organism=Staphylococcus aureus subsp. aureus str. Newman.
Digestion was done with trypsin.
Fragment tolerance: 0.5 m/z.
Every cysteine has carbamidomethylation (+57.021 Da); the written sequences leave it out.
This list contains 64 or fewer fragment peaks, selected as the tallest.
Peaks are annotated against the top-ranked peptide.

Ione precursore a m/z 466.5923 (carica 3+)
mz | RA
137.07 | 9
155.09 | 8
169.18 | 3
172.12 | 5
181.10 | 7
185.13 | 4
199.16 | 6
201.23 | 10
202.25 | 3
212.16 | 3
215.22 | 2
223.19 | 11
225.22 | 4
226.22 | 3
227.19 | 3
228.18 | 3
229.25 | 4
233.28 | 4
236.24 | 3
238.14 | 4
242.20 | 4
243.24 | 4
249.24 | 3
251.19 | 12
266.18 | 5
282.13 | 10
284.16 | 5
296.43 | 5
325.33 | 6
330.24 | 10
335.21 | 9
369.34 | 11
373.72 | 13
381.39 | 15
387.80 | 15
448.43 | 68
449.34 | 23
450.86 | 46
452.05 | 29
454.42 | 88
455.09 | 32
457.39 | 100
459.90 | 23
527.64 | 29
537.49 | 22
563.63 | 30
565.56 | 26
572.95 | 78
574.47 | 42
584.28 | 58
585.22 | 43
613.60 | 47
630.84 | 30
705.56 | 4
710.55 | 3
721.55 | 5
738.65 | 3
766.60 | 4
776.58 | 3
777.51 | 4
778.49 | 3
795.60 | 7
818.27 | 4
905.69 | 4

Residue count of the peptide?
Residue count: 13.

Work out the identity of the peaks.
y1 = 155.09 | y3 = 325.33 | y7^2+ = 381.39 | y9 = 905.69 | y11^2+ = 574.47 | y12^2+ = 630.84 | b2 = 251.19 | b7^2+ = 387.80 | b10^2+ = 537.49 | b11^2+ = 572.95 | y1-18 = 137.07 | y2-18 = 236.24 | y11-18^2+ = 565.56 | b12-18^2+ = 613.60 | a2 = 223.19

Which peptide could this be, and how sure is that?
HIELSGHEGIAVK[Label:13C(6)15N(2)]
Estimated confidence: 0.99

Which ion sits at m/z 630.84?
The ion observed at m/z 630.84 is y12^2+. It represents the last 12 residues (IELSGHEGIAVK), charge 2+.

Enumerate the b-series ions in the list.
b2, b7, b10 and b11.

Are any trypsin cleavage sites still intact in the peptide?
None were missed.

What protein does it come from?
Pyridoxal 5'-phosphate synthase subunit PdxT (pdxT, A6QEH2), residues 18 to 30.